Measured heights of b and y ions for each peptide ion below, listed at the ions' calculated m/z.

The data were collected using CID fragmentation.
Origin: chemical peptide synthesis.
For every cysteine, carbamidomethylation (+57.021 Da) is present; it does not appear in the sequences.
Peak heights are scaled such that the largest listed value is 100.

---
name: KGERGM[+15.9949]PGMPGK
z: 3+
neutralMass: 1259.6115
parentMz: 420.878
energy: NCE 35
mzs: [147.1128, 151.0972, 186.1237, 204.1343, 216.6174, 236.1373, 245.1281, 293.6545, 301.1870, 315.1663, 338.1658, 386.6922, 395.6830, 415.2029, 432.2275, 471.2674, 473.7335, 480.7231, 489.2490, 528.2889, 529.2495, 538.2548, 557.7603, 566.7655, 586.3018, 675.3243, 733.3372, 772.3770, 790.3586, 829.3985, 946.4597, 960.4390]
intensities: [0.9, 0.1, 0.5, 0.4, 0.1, 0.2, 0.1, 0.7, 6.6, 0.4, 0.3, 0.1, 0.2, 100.0, 0.2, 0.2, 1.0, 5.4, 0.4, 0.2, 0.6, 2.7, 10.2, 54.7, 1.3, 0.1, 0.1, 0.1, 0.2, 0.1, 0.1, 0.2]
ann: ["y1+", "y3++", "b2+", "y2+", "y4++", "b4++", "y5++", "y6++", "y3+", "b3+", "b6++", "b7++", "y8++", "b8++", "y4+", "b4+", "y9++", "b9++", "y5+", "b5+", "b10++", "y10++", "b11++", "y11++", "y6+", "b6+", "y7+", "b7+", "y8+", "b8+", "y9+", "b9+"]

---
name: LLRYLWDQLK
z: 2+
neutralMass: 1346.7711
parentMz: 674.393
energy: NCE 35
mzs: [227.1754, 260.1969, 330.2156, 345.1845, 383.2765, 388.2554, 423.2552, 480.7687, 483.2582, 503.2824, 544.7980, 546.3398, 561.3087, 601.3400, 617.8508, 659.4239, 689.3617, 802.4457, 845.5032, 960.5302, 965.5091, 1088.5887, 1121.6102, 1201.6729, 1234.6942]
intensities: [1.9, 6.6, 0.5, 1.2, 8.4, 15.9, 1.7, 4.9, 0.4, 14.0, 10.3, 5.4, 7.5, 6.2, 8.1, 25.2, 10.2, 5.6, 21.6, 100.0, 10.7, 38.5, 2.0, 41.2, 0.5]
ann: ["b2+", "y2+", "b5++", "y5++", "b3+", "y3+", "b6++", "b7++", "y7++", "y4+", "b8++", "b4+", "y8++", "b9++", "y9++", "b5+", "y5+", "y6+", "b6+", "b7+", "y7+", "b8+", "y8+", "b9+", "y9+"]

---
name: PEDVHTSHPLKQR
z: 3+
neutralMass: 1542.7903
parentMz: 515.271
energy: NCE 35
mzs: [152.0924, 175.1190, 216.1399, 227.1026, 303.1775, 321.2083, 340.1559, 342.1296, 383.6719, 389.7378, 431.2725, 433.2538, 441.1980, 452.2014, 483.7776, 500.7278, 544.3566, 552.3071, 578.2569, 601.8412, 621.3173, 641.4093, 659.3547, 679.3046, 685.3466, 723.8760, 766.3366, 778.4683, 865.5002, 903.3955, 966.5479]
intensities: [0.3, 3.5, 0.9, 12.9, 2.6, 48.3, 1.9, 15.8, 1.1, 11.7, 11.8, 7.9, 9.3, 21.6, 31.5, 13.5, 9.5, 23.9, 7.1, 38.5, 2.2, 46.0, 100.0, 5.1, 4.8, 60.5, 3.2, 2.9, 3.3, 14.2, 1.2]
ann: ["y2++", "y1+", "y3++", "b2+", "y2+", "y5++", "b6++", "b3+", "b7++", "y6++", "y3+", "y7++", "b4+", "b8++", "y8++", "b9++", "y4+", "y9++", "b5+", "y10++", "b11++", "y5+", "y11++", "b6+", "b12++", "y12++", "b7+", "y6+", "y7+", "b8+", "y8+"]

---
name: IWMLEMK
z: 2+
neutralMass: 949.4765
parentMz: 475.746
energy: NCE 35
mzs: [147.1128, 278.1533, 300.1707, 326.1638, 407.1959, 419.2035, 431.2112, 520.2800, 544.2952, 651.3204, 673.3378, 804.3783, 837.3997]
intensities: [0.4, 7.7, 40.5, 0.1, 2.2, 1.9, 5.0, 11.5, 1.1, 100.0, 5.1, 1.4, 15.2]
ann: ["y1+", "y2+", "b2+", "y5++", "y3+", "y6++", "b3+", "y4+", "b4+", "y5+", "b5+", "b6+", "y6+"]

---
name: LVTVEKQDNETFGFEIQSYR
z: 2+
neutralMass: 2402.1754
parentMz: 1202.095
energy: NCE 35
mzs: [338.1823, 413.2758, 425.2143, 542.3184, 553.2729, 666.3569, 670.4134, 702.8539, 731.3646, 745.8492, 795.3995, 798.4720, 803.3626, 867.3919, 869.4202, 913.4989, 925.9622, 942.4680, 995.9607, 999.4894, 1027.5419, 1033.5074, 1045.4949, 1096.0188, 1146.5579, 1156.5845, 1247.6055, 1257.6321, 1376.6481, 1404.7006, 1461.7220, 1490.6910, 1605.7180, 1608.7904, 1733.7766, 1737.8330, 1850.9171, 1861.8715, 1978.9757, 1990.9141]
intensities: [1.6, 1.8, 20.1, 6.5, 37.7, 43.2, 8.6, 0.6, 1.0, 1.7, 52.3, 24.5, 1.7, 0.3, 1.4, 49.5, 3.0, 18.7, 29.2, 100.0, 12.6, 1.7, 14.5, 24.5, 68.0, 20.1, 73.1, 7.8, 21.7, 16.1, 1.4, 87.1, 55.3, 15.5, 41.7, 12.5, 9.5, 18.0, 10.9, 9.4]
ann: ["y2+", "b4+", "y3+", "b5+", "y4+", "y5+", "b6+", "b12++", "b13++", "y12++", "y6+", "b7+", "y13++", "y14++", "b15++", "b8+", "b16++", "y7+", "y16++", "y8+", "b9+", "b18++", "y17++", "y18++", "y9+", "b10+", "y10+", "b11+", "y11+", "b12+", "b13+", "y12+", "y13+", "b14+", "y14+", "b15+", "b16+", "y15+", "b17+", "y16+"]

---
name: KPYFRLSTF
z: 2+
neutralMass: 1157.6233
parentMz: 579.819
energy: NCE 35
mzs: [166.0863, 226.1550, 267.1339, 346.6976, 354.1660, 389.2183, 403.2396, 446.7556, 467.2451, 467.2500, 497.2794, 515.7715, 536.2867, 623.3511, 692.3879, 770.4196, 805.4719, 892.5040, 933.4828, 993.5516, 1030.5356]
intensities: [1.6, 10.0, 4.5, 0.8, 4.2, 2.5, 1.1, 5.5, 4.9, 4.9, 25.7, 83.9, 2.7, 5.5, 2.6, 25.9, 1.3, 1.9, 41.9, 0.9, 100.0]
ann: ["y1+", "b2+", "y2+", "b5++", "y3+", "b3+", "b6++", "b7++", "y7++", "y4+", "b8++", "y8++", "b4+", "y5+", "b5+", "y6+", "b6+", "b7+", "y7+", "b8+", "y8+"]

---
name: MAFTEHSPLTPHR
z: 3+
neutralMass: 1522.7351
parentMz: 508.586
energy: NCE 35
mzs: [175.1190, 203.0849, 205.1190, 255.6428, 312.1779, 312.1848, 350.1533, 359.1549, 360.7112, 402.6709, 404.2272, 409.2306, 451.1973, 451.2010, 472.7567, 510.2783, 537.2780, 558.2631, 580.2435, 587.8018, 606.7896, 623.3624, 661.3360, 675.3190, 696.8546, 717.3025, 720.4152, 804.3345, 807.4471, 901.3873, 1014.4713, 1073.5487, 1115.5190]
intensities: [10.6, 9.4, 4.6, 2.0, 2.4, 2.4, 4.3, 2.0, 5.4, 5.2, 2.7, 21.9, 5.0, 5.0, 6.5, 0.1, 3.6, 8.6, 2.9, 13.7, 0.6, 4.0, 100.0, 3.4, 45.0, 1.9, 6.7, 3.8, 0.8, 0.3, 2.1, 0.2, 0.5]
ann: ["y1+", "b2+", "y3++", "y4++", "y2+", "y5++", "b3+", "b6++", "y6++", "b7++", "y7++", "y3+", "b8++", "b4+", "y8++", "y4+", "y9++", "b10++", "b5+", "y10++", "b11++", "y5+", "y11++", "b12++", "y12++", "b6+", "y6+", "b7+", "y7+", "b8+", "b9+", "y9+", "b10+"]

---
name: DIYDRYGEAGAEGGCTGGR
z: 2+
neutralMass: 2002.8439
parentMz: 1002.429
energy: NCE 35
mzs: [289.1619, 390.2096, 392.1816, 432.6851, 461.1958, 496.7144, 507.2086, 542.2407, 550.2402, 561.2357, 570.7515, 606.2700, 607.2617, 663.3097, 664.2831, 670.7913, 699.3021, 727.8127, 749.3286, 793.3257, 806.8420, 826.3730, 858.3519, 864.3629, 883.3945, 888.3737, 915.3734, 921.3843, 992.4214, 1012.4371, 1083.4741, 1121.4640, 1140.4956, 1178.4855, 1211.5327, 1340.5753, 1341.5488, 1397.5968, 1454.6183, 1497.6499, 1614.6489, 1715.6965, 1772.7180, 1829.7395]
intensities: [0.3, 0.9, 0.2, 0.1, 0.2, 0.1, 0.5, 0.1, 0.7, 0.1, 0.1, 0.2, 1.2, 3.2, 22.8, 0.1, 0.1, 1.3, 100.0, 2.7, 2.3, 1.5, 0.2, 2.4, 2.0, 2.5, 0.3, 7.5, 10.3, 8.7, 2.7, 2.1, 1.8, 7.4, 2.8, 15.4, 18.3, 1.4, 1.2, 0.1, 0.9, 1.1, 0.3, 1.5]
ann: ["y3+", "y4+", "b3+", "y9++", "y10++", "y11++", "b4+", "b9++", "y5+", "y12++", "b10++", "b11++", "y6+", "b5+", "y7+", "b12++", "b13++", "b14++", "y15++", "y8+", "y16++", "b6+", "b16++", "y9+", "b7+", "y17++", "b18++", "y10+", "y11+", "b8+", "b9+", "y12+", "b10+", "y13+", "b11+", "b12+", "y14+", "b13+", "b14+", "y15+", "b15+", "b16+", "b17+", "b18+"]

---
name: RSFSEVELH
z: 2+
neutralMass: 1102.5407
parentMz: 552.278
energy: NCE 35
mzs: [156.0768, 244.1404, 249.1396, 269.1608, 304.1454, 353.6796, 391.2088, 398.2034, 418.2009, 430.7111, 474.7429, 478.2408, 497.2718, 607.2834, 626.3144, 706.3519, 713.3464, 835.3945, 860.4149, 947.4469, 948.4785]
intensities: [6.2, 0.4, 0.1, 25.4, 0.1, 0.4, 1.0, 3.9, 1.5, 0.1, 0.7, 1.4, 6.8, 14.3, 0.4, 12.8, 0.9, 74.3, 0.6, 3.1, 100.0]
ann: ["y1+", "b2+", "y4++", "y2+", "b5++", "b6++", "b3+", "y3+", "b7++", "y7++", "b8++", "b4+", "y4+", "b5+", "y5+", "b6+", "y6+", "b7+", "y7+", "y8+", "b8+"]

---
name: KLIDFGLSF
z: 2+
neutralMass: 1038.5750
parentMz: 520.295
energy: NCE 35
mzs: [166.0863, 242.1863, 253.1183, 309.1865, 355.2704, 366.2024, 394.2393, 423.2238, 437.7553, 470.2973, 570.2922, 617.3657, 674.3872, 685.3192, 787.4713, 798.4033, 874.5033, 911.4873]
intensities: [23.7, 2.3, 61.7, 0.1, 30.4, 2.1, 1.0, 15.0, 12.3, 18.1, 15.6, 25.7, 4.0, 30.1, 100.0, 5.3, 60.5, 0.4]
ann: ["y1+", "b2+", "y2+", "b5++", "b3+", "y3+", "b7++", "y4+", "b8++", "b4+", "y5+", "b5+", "b6+", "y6+", "b7+", "y7+", "b8+", "y8+"]

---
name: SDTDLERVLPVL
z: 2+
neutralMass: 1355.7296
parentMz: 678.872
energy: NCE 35
mzs: [203.0663, 231.1703, 304.1139, 328.2231, 409.1880, 413.2633, 419.1409, 441.3072, 458.7222, 515.2642, 532.2249, 540.3755, 563.7906, 577.8426, 613.3248, 635.3561, 661.2675, 696.4767, 817.3687, 825.5193, 916.4371, 938.6033, 1029.5211, 1053.6302, 1126.5739, 1154.6780, 1225.6423]
intensities: [0.1, 0.7, 0.1, 39.6, 0.1, 0.1, 0.5, 5.9, 0.5, 2.6, 1.3, 0.6, 9.5, 0.6, 29.0, 0.3, 2.3, 1.3, 1.7, 1.7, 8.4, 0.7, 100.0, 0.4, 0.1, 0.2, 0.6]
ann: ["b2+", "y2+", "b3+", "y3+", "b7++", "y7++", "b4+", "y4+", "b8++", "b9++", "b5+", "y5+", "b10++", "y10++", "b11++", "y11++", "b6+", "y6+", "b7+", "y7+", "b8+", "y8+", "b9+", "y9+", "b10+", "y10+", "b11+"]